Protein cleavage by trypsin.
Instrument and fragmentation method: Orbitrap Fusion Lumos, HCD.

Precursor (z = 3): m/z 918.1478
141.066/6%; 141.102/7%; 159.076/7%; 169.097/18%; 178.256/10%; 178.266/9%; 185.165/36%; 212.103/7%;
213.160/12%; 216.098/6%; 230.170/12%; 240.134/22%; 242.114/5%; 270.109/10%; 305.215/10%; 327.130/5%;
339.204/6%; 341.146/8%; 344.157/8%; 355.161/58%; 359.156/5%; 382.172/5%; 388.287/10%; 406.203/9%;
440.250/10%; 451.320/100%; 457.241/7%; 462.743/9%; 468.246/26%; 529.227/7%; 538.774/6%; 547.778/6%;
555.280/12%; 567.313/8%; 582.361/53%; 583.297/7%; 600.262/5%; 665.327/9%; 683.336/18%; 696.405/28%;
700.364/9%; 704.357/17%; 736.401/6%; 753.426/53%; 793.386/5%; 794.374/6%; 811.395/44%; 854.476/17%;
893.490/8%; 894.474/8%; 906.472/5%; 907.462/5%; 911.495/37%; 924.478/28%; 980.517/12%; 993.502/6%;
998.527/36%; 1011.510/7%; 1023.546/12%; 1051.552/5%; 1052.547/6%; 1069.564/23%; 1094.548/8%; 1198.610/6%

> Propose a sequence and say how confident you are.
VIPAADLSEQISTAGTEASGTGNMK[TMTpro] (strong)

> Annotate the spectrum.
451.32 y1, 355.16 internal PAAD, 582.36 y2, 753.43 y4, 911.50 y6, 998.53 y7, 185.17 a2, 696.41 y3, 468.25 internal PAADL, 1069.56 y8, 240.13 internal PAA, 169.10 internal PA, 854.48 y5, 213.16 b2, 980.52 y7-H2O, 555.28 internal PAADLS, 305.22 cleaved tag, 893.49 y6-H2O, 567.31 b6, 894.47 y6-NH3, 141.10 internal PA-CO, 159.08 internal GT, 216.10 internal ASG, 736.40 y4-NH3, 993.50 y17^2+, 1198.61 y9, 1052.55 y8-NH3, 141.07 internal GT-H2O, 359.16 internal AGTE, 1051.55 y8-H2O

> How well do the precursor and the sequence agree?
From the calculated m/z, 918.1380, an error of +10.7 ppm follows.